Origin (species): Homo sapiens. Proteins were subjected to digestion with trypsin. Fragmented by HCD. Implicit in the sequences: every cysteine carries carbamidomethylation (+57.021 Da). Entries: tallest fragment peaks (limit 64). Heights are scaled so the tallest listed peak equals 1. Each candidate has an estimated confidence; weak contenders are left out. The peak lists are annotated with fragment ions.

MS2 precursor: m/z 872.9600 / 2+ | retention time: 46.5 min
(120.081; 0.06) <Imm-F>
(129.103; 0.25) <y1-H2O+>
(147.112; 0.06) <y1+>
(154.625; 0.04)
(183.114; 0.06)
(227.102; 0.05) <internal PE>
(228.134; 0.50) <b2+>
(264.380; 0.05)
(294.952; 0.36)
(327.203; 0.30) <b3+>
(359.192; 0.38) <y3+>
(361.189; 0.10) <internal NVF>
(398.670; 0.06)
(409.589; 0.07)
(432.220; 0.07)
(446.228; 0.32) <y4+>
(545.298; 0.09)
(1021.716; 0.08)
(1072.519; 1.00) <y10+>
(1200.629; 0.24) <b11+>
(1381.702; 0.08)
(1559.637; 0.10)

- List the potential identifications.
  #1 LNVFAKPEATEVSPN[+0.9840]K, 99%